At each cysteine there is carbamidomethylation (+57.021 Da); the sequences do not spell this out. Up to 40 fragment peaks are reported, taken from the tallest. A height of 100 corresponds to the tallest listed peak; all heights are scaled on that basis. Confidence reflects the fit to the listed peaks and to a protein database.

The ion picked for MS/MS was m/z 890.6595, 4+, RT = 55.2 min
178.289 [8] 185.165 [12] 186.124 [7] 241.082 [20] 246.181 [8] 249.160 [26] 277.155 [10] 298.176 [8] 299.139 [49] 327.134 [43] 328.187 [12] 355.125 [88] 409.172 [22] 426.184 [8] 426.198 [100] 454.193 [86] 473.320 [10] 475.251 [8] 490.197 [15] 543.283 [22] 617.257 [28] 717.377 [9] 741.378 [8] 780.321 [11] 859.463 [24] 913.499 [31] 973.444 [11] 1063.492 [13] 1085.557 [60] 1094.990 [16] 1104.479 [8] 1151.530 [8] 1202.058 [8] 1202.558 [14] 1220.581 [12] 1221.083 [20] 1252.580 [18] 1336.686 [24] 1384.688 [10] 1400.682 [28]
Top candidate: [Gln->pyro-Glu]-QENVYYYITTLNENYHMPAM[Oxidation]PEGAEEGIRK, toss-up, 60%; or [Gln->pyro-Glu]-QENVYYYITTLNENYHM[Oxidation]PAMPEGAEEGIRK, long shot, 30%
Protein's organism: Escherichia coli; Precursor neutral mass: 3558.609 Da
Peak assignments for the leading candidate: b2 241.082 | internal YI-CO 249.160 | internal YI 277.155 | internal YY-CO 299.139 | internal YY 327.134 | b3 355.125 | a4 426.198 | b4 454.193 | y4 473.320 | internal YYY 490.197 | y10++ 543.283 | b5 617.257 | b6 780.321 | y8 859.463 | y17++ 973.444 | y10 1085.557 | y19++ 1094.990 | y20++ 1151.530 | y21++ 1202.058 | y21++ isotope 1202.558 | y22-CH4SO++ 1220.581 | y22-CH4SO++ isotope 1221.083 | y22++ 1252.580 | y13-CH4SO 1336.686 | y13 1400.682

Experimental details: Sample source (organism): Escherichia coli. Proteins were subjected to digestion with trypsin. Recorded on Orbitrap Fusion Lumos.